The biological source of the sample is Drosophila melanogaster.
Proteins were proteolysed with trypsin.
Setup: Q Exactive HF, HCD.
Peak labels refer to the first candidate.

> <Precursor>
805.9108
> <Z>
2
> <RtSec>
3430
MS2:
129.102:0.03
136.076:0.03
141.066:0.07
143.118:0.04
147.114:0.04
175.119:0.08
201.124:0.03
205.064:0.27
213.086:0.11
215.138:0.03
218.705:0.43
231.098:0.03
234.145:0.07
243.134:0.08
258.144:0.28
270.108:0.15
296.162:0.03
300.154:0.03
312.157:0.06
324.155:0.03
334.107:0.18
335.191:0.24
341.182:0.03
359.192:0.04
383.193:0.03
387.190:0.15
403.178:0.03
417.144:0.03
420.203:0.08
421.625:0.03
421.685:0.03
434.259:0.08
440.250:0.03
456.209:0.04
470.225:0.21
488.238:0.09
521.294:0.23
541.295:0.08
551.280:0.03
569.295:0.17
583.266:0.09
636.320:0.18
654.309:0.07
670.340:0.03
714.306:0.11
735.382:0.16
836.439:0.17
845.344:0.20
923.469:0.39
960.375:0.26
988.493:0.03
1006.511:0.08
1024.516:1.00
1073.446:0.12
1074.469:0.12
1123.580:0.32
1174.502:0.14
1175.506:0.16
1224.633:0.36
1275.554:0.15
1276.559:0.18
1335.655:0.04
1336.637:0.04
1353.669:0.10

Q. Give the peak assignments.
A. 129.102 y1-H2O, 147.114 y1, 201.124 internal-TV, 213.086 internal-ET-H2O, 215.138 internal-IE-CO, 231.098 internal-ET, 234.145 y2, 243.134 internal-IE, 258.144 b3, 300.154 internal-GIE, 335.191 y3, 359.192 a4, 387.190 b4, 434.259 y4, 470.225 b5-H2O, 488.238 b5, 521.294 y5, 569.295 b6-H2O, 636.320 y6, 670.340 b7-H2O, 735.382 y7, 836.439 y8, 923.469 y9, 1006.511 y10-H2O, 1024.516 y10, 1123.580 y11, 1224.633 y12, 1335.655 y13-H2O, 1336.637 y13-NH3, 1353.669 y13

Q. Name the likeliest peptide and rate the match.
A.
1. SGIETVTSTVDSVTSK | confident
Probably mixed in: M[+15.9949]GETTIDMMYGGMR, charge 2, m/z 804.83; its peaks: 175.119 y1, 205.064 b2, 334.107 b3, 420.203 y4, 583.266 y5, 714.306 y6, 845.344 y7, 960.375 y8, 1174.502 y10, 1275.554 y11